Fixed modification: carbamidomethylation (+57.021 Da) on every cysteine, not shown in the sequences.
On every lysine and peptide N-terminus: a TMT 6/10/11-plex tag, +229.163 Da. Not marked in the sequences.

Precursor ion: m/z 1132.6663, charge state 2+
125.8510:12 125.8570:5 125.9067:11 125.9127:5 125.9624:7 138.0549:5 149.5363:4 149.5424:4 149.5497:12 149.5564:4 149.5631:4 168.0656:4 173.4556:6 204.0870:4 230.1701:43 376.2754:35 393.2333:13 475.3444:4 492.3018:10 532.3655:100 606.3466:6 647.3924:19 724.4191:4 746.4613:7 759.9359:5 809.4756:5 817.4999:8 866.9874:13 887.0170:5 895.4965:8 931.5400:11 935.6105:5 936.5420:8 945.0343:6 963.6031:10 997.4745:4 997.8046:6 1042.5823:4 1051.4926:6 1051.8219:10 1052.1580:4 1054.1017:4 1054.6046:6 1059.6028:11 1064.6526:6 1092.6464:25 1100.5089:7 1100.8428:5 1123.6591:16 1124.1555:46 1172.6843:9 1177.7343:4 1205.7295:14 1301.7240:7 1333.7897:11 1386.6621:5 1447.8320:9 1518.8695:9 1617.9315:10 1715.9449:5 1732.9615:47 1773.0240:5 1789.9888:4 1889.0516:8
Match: YVNKEIQNAVN[Deamidated]GVK
Estimated confidence: 99%
Monoisotopic mass: 2263.3145 Da | Mass error: +1.6 ppm | Matched intensity: 79% | Bonds covered: 13 of 13 | Protein match: Clusterin (CLU, P10909) | Stretches of unproven order: none
Matched peaks: tag ion 230.17, y1+ 376.28, b1+ 393.23, y2+ 475.34, b2+ 492.30, y3+ 532.37, b3+ 606.35, y4+ 647.39, b8++ 724.42, y5+ 746.46, b9++ 759.94, b10++ 809.48, y6+ 817.50, b11++ 866.99, y12++ 887.02, b12++ 895.50, y7+ 931.54, a4+ 935.61, b13++ 945.03, b4+ 963.60, y8-NH3+ 1042.58, y8+ 1059.60, a5+ 1064.65, b5+ 1092.65, p-H2O++ 1123.66, p-NH3++ 1124.16, y9+ 1172.68, a6+ 1177.73, b6+ 1205.73, y10+ 1301.72, b7+ 1333.79, b8+ 1447.83, b9+ 1518.87, b10+ 1617.93, b11-NH3+ 1715.94, b11+ 1732.96, y12+ 1773.02, b12+ 1789.99, b13+ 1889.05

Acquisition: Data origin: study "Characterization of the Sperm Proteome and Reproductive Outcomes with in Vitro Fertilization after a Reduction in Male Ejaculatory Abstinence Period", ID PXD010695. The sample was taken from Homo sapiens. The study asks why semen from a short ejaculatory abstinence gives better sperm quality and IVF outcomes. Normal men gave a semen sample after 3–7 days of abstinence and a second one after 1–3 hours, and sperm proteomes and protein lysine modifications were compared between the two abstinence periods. Experimental condition: material: sperm from semen; clinical group: normal. Digested with trypsin. Peptides were fragmented with HCD and the spectra were recorded on Orbitrap Fusion.